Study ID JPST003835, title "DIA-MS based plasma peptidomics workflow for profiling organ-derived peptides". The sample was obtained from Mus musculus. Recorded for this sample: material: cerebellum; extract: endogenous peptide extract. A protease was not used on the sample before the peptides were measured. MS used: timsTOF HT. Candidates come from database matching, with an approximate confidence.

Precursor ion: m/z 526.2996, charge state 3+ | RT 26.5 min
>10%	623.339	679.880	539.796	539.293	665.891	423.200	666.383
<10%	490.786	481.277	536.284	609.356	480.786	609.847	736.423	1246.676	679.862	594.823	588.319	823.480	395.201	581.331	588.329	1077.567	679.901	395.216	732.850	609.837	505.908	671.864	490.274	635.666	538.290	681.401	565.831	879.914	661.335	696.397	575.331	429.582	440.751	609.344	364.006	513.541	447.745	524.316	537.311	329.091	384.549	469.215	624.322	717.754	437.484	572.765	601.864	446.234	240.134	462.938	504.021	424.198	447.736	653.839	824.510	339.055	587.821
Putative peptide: AVDHINSRIAPALIS
Estimated confidence: 0.99
Mods: none
Elemental formula: C69H117N21O21
Monoisotopic mass: 1575.8733 Da
Mass error: +2.3 ppm
Share of listed intensity explained: 56%
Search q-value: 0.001
Source protein: Gamma-enolase (Eno2, P17183)
Position in protein: 65-79
Order taken from the database: A1-H4, N6-A10
Labelled peaks:
m/z 623.339: b12++
m/z 679.880: b13++
m/z 539.796: b10++ M+1
m/z 539.293: b10++
m/z 423.200: b4
m/z 536.284: b5
m/z 736.423: b14++
m/z 240.134: internal APA
m/z 587.821: b11++